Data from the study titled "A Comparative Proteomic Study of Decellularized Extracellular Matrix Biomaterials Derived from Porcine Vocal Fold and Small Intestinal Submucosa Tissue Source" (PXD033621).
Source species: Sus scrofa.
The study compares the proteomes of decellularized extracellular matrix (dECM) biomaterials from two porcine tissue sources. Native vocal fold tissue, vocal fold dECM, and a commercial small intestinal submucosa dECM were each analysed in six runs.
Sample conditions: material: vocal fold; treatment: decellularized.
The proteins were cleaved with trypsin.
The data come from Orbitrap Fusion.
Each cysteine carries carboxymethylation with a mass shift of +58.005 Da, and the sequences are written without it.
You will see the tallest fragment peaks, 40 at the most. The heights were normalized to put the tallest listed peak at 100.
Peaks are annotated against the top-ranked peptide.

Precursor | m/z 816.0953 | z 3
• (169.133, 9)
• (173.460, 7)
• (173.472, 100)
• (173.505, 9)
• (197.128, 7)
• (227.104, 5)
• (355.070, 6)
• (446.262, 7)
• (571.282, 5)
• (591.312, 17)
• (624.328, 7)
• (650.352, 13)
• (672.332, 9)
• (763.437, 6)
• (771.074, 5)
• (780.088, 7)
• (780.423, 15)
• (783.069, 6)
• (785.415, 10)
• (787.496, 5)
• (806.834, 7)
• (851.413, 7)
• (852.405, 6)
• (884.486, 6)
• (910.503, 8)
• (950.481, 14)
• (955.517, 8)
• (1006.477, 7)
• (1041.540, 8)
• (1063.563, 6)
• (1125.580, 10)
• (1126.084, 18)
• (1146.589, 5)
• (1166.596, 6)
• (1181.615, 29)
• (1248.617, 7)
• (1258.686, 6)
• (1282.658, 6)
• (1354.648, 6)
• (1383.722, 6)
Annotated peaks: y(5) at 571.282 | y(6) +T at 672.332 | y(7) +L at 785.415 | y(8) +V at 884.486 | y(9) +A at 955.517 | y(11) +PE at 1181.615 | y(11)^2 at 591.312 | y(12) +T at 1282.658 | y(13) +T at 1383.722 | y(21)^2 at 1125.580 | y(22)^3 +P at 783.069 | b(2) +VP at 197.128 | b(8) at 851.413 | b(9) +V at 950.481 | b(10) +L at 1063.563 | b(11)-18 at 1146.589 | a(2) at 169.133 | y(21)^2 13C at 1126.084
Possible identities:
#1 VPPEGLEEVLTTPEAVLTGHTEK [99%]
PTMs: none; Mass error: +0.1 ppm; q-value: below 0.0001; Measured neutral mass: 2445.264 Da; Order taken from the database: P3-E8, P13-E14, G19-K23